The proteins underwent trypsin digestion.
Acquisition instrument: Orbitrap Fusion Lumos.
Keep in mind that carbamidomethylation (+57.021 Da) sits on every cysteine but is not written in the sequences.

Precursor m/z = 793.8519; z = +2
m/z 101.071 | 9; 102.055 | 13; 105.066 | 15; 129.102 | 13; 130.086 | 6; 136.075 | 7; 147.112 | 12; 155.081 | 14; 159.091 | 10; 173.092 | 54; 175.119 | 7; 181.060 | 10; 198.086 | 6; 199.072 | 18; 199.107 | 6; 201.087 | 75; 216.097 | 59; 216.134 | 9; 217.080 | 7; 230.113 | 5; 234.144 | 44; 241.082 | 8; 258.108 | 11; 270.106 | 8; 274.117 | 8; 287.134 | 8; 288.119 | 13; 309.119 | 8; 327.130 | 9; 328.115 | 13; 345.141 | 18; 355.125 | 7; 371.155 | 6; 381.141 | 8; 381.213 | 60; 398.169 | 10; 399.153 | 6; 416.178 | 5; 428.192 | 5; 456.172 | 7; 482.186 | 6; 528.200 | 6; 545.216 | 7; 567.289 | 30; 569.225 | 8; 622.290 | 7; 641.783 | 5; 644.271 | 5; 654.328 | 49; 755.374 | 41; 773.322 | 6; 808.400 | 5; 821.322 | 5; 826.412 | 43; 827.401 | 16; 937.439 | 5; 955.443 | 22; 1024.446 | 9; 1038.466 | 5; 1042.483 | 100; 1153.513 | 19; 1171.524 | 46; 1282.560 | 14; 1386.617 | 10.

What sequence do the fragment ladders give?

The precursor at m/z 793.8519, charge 2+, has a neutral mass of 1585.689 Da.

y ladder as read from the C-terminus, with water plus a proton (19.018) as the base:
y1 147.112: +128.094 = K
y2 234.144: +87.032 = S
y3 381.213: +147.069 = F
y4 567.289: +186.076 = W
y5 654.328: +87.039 = S
y6 755.374: +101.046 = T
y7 826.412: +71.038 = A
y8 955.443: +129.031 = E
y9 1042.483: +87.040 = S
y10 1171.524: +129.041 = E
y12 1386.617: +215.093 = perhaps N + T, or Q + S (order unknown)
Gap between the last y ion and the whole peptide (MH+): 200.08 = perhaps A + E (order unknown)

Take a proton (1.007) as the start and read the b series from the N-terminus:
b2 201.087: +200.080 = perhaps A + E (order unknown)
b3 288.119: +87.032 = S
b4 416.178: +128.059 = Q
b5 545.216: +129.038 = E

The steps fix (200.080 Da)SQESEATSWFSK, where a mass stands for residues that they leave open.

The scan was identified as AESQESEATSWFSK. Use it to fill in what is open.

200.080 Da is AE, whose residues add up to 200.080.
The whole peptide comes to 1585.690 Da, against 1585.689 measured.

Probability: 0.99
Assigned peaks:
y1 +K: 147.112
y2 +S: 234.144
y3 +F: 381.213
y4 +W: 567.289
y5 +S: 654.328
y6 +T: 755.374
y7 +A: 826.412
y8 +E: 955.443
y9 +S: 1042.483
y10 +E: 1171.524
y12 +SQ: 1386.617
b2 +AE: 201.087
b3 +S: 288.119
b4 +Q: 416.178
b5 +E: 545.216
y1-H2O: 129.102
y1-NH3: 130.086
y2-H2O: 216.134
y7-H2O: 808.400
y8-H2O: 937.439
y10-H2O: 1153.513
y11-NH3: 1282.560
y11-NH3++: 641.783
b3-H2O: 270.106
b4-H2O: 398.169
b4-NH3: 399.153
b5-NH3: 528.200
a2: 173.092
int(SQ-H2O): 198.086
int(ES-H2O): 199.072
int(SQ): 216.097
int(ES): 217.080
int(QE-CO): 230.113
int(QE): 258.108
int(SW): 274.117
int(ESQ-H2O): 327.130
int(ESQ): 345.141
imm(Q): 101.071
imm(E): 102.055
imm(W): 159.091